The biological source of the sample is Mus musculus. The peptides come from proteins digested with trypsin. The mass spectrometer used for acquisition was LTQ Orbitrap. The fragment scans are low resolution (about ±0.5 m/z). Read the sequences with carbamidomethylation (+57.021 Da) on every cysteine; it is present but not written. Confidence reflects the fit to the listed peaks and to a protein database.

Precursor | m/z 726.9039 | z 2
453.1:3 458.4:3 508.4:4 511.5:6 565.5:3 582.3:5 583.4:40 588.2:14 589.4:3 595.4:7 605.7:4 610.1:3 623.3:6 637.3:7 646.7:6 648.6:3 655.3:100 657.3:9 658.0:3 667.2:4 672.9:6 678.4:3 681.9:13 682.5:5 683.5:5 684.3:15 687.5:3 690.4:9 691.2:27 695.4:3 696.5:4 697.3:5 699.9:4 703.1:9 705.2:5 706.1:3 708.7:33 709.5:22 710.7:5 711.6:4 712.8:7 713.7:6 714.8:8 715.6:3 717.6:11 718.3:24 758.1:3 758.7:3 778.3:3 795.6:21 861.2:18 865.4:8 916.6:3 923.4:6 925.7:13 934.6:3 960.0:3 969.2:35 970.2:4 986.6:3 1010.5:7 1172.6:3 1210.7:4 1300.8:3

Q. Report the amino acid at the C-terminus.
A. Lysine [K].

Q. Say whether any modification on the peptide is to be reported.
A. Yes. Present: a heavy SILAC label on K13.

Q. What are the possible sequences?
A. IESLSSQLSNLQK[+6.0201] (98%)

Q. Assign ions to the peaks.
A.
ion	m/z
y4	508.4
y5	595.4
y6	708.7
y8	923.4
y9	1010.5
y11	1210.7
b11	1172.6
b12	1300.8
y6-H2O	690.4
precursor-H2O²⁺	718.3

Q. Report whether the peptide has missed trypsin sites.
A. None present.

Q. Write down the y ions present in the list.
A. y4, y5, y6, y8, y9 and y11.

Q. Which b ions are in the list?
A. b11 and b12.